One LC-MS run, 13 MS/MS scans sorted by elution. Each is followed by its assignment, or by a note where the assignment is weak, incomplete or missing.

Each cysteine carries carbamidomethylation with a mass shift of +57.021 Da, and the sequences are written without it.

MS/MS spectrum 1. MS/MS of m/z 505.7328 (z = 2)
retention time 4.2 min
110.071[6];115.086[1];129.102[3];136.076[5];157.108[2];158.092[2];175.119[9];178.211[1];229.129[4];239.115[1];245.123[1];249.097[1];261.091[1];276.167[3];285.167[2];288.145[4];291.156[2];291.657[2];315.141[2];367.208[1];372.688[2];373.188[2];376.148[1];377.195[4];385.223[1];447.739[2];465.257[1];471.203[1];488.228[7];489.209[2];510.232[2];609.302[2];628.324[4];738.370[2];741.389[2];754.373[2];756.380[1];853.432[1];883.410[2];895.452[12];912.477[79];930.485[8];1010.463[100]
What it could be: no confident match

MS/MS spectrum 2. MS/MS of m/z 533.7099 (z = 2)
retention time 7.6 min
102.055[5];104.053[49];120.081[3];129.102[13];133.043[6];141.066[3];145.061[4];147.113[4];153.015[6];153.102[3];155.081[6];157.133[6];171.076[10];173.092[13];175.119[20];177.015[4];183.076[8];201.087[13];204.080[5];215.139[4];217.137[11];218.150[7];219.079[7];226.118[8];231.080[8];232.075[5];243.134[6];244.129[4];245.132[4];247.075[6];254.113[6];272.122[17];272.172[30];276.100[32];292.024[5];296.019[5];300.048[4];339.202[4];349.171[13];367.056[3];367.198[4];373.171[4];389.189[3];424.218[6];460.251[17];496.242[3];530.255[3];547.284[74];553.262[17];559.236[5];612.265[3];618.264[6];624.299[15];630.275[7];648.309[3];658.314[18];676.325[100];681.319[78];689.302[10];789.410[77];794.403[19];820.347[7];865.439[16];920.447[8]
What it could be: unassigned

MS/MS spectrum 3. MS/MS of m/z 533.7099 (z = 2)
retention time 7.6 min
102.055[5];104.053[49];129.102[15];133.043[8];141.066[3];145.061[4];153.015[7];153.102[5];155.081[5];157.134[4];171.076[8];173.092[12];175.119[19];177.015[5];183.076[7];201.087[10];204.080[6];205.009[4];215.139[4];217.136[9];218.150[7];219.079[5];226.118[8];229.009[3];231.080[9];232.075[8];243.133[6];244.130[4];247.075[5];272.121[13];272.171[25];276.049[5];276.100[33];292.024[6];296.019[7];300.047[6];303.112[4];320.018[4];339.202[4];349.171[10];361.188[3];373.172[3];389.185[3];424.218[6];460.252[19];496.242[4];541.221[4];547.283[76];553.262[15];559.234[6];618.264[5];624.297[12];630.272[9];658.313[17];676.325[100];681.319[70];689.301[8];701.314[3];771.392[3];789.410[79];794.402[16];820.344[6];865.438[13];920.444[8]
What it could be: no reliable match

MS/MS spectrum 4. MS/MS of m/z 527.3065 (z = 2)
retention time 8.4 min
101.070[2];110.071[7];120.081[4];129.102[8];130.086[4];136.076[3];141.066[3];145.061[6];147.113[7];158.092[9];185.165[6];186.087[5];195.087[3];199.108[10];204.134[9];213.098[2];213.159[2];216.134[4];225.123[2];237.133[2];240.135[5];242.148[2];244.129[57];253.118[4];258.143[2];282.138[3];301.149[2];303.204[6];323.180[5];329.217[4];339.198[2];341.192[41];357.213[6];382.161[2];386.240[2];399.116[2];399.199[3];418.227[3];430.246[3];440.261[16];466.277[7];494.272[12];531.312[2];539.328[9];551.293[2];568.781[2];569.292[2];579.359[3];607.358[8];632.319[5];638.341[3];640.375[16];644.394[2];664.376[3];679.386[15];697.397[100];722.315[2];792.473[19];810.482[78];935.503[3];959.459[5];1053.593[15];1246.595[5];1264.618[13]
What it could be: not identified

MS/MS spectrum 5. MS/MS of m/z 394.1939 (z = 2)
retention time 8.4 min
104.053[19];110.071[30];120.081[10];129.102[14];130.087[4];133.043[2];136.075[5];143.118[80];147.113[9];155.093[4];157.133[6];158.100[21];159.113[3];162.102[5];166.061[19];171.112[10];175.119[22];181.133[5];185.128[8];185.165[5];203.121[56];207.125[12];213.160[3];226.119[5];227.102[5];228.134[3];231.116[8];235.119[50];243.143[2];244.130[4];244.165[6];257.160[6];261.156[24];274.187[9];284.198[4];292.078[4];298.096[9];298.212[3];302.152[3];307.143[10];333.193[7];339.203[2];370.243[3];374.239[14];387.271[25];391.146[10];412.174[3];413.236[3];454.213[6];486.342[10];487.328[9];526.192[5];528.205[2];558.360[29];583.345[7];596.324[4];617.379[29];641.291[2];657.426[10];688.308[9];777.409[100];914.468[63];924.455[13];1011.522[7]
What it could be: unidentified

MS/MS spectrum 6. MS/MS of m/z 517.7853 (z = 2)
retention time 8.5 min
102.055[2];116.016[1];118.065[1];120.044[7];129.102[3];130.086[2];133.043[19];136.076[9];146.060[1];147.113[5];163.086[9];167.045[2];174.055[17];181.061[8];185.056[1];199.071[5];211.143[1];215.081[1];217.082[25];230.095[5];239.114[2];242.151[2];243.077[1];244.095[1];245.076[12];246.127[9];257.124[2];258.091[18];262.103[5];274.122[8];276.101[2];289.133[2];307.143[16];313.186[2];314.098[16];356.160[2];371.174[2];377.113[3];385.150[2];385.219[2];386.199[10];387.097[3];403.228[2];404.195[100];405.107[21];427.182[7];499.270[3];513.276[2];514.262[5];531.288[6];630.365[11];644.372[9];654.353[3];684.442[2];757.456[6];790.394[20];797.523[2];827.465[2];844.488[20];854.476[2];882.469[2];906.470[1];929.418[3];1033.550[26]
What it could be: unidentified

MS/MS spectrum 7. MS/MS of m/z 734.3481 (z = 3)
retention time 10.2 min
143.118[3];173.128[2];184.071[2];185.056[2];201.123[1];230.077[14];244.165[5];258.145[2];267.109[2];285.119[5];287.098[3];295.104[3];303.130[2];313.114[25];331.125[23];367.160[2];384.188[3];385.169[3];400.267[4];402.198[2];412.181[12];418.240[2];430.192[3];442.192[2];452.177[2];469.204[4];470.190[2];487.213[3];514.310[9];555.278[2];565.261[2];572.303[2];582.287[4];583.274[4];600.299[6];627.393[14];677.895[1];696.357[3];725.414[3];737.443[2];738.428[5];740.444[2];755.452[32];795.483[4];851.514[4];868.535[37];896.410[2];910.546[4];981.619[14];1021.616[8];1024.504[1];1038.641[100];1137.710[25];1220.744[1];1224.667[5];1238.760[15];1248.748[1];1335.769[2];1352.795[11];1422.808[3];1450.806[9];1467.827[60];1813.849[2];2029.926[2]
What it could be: unidentified

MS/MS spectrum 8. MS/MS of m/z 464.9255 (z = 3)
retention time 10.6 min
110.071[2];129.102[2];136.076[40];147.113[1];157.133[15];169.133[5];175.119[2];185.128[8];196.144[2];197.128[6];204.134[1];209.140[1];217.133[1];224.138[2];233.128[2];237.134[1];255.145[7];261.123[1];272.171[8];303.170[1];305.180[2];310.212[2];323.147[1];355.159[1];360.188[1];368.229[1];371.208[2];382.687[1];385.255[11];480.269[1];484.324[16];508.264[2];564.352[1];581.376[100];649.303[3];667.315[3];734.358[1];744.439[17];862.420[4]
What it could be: none found

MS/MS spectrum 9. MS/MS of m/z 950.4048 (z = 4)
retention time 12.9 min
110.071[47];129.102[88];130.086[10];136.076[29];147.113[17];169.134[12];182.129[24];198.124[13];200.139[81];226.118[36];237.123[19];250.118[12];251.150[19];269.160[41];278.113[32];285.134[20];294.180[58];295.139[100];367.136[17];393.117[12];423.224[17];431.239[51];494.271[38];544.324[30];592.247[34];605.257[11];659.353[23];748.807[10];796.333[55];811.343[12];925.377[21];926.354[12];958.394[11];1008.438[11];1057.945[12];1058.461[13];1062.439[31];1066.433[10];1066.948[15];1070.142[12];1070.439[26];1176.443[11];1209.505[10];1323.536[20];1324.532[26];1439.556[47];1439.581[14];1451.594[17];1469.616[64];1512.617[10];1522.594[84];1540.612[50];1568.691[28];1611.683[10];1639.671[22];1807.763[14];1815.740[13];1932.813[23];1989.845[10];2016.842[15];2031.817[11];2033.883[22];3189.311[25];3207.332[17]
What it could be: unassigned

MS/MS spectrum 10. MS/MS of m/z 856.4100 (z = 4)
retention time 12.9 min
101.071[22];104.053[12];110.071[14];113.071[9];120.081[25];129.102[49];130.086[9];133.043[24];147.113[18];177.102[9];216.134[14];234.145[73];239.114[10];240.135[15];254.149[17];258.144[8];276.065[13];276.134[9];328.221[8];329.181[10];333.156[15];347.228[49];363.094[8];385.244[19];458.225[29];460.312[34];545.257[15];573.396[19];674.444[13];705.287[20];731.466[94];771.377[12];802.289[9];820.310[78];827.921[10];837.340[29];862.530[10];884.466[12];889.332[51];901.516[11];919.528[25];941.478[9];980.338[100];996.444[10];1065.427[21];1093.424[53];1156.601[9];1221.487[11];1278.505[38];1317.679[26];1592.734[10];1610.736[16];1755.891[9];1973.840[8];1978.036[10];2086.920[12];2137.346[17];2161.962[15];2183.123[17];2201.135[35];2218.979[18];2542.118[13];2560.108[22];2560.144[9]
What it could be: no reliable match

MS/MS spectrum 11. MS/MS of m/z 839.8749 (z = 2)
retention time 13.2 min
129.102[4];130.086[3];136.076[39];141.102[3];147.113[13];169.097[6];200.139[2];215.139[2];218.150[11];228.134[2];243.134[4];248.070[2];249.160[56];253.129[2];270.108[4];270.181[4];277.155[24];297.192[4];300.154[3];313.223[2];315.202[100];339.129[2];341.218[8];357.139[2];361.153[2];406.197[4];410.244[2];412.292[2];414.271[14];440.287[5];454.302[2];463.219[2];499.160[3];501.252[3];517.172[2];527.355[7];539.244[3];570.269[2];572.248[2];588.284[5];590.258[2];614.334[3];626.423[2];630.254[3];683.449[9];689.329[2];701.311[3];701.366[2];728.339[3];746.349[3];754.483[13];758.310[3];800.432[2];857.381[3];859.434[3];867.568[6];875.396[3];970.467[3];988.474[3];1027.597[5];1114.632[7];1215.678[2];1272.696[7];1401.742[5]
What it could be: no peptide assigned

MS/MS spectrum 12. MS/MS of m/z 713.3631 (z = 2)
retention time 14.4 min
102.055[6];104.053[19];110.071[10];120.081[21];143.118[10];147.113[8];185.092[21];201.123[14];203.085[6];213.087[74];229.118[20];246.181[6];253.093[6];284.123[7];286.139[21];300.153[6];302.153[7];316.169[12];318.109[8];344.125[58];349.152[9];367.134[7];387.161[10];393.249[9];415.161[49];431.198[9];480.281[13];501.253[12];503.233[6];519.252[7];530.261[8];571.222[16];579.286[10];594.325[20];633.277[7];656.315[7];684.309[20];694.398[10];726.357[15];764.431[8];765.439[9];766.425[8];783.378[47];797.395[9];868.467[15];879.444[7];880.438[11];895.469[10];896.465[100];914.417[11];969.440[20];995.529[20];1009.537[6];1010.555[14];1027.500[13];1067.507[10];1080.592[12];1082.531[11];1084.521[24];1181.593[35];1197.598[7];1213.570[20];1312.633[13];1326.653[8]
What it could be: none found

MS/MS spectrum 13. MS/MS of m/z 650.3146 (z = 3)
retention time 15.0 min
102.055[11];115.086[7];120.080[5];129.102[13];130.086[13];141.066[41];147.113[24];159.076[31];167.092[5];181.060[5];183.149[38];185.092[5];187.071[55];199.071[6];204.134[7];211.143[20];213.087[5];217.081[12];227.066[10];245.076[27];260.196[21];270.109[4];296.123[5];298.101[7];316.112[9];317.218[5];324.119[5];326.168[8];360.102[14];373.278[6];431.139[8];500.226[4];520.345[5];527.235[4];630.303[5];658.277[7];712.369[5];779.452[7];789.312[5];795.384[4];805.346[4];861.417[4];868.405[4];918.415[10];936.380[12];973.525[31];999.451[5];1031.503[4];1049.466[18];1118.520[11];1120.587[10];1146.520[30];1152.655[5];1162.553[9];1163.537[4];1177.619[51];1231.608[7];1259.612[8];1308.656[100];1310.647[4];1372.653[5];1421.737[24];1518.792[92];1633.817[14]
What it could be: unassigned

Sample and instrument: The peptides result from digestion with trypsin. The experiment used Orbitrap Fusion Lumos as its mass spectrometer.